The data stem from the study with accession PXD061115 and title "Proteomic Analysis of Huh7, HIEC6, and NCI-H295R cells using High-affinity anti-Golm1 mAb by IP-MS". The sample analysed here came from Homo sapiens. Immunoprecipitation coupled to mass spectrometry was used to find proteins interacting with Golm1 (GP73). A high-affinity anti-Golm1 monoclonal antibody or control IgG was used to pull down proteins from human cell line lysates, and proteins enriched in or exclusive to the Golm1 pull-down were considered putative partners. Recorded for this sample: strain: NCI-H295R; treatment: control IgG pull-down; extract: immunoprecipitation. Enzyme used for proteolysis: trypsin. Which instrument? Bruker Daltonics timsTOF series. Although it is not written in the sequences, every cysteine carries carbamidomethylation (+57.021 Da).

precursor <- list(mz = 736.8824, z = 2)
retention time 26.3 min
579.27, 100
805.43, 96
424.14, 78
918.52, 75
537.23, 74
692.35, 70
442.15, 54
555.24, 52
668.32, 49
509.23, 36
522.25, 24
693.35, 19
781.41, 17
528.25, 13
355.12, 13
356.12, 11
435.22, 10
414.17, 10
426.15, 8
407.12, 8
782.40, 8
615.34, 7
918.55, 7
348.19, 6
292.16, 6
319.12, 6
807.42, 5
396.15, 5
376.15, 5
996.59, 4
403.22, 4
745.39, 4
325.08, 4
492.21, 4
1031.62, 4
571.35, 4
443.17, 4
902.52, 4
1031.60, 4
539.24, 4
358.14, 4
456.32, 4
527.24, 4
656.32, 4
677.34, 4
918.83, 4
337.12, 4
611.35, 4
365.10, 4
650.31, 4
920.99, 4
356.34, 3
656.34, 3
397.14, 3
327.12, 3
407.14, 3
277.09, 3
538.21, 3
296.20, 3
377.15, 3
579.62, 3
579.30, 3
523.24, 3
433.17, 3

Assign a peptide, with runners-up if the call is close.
{"(pyro)-QDQSIILLGSSGSGK": 0.99}

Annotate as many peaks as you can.
337.12  b3-H2O+
348.19  y4+
355.12  b3+
403.22  y9++
424.14  b4-H2O+
435.22  y5+
442.15  b4+
522.25  y6+
537.23  b5-H2O+
538.21  b5-NH3+
555.24  b5+
579.27  y7+
615.34  y13-NH3++
650.31  b6-H2O+
668.32  b6+
692.35  y8+
781.41  b7+
805.43  y9+
918.52  y10+
1031.60  y11+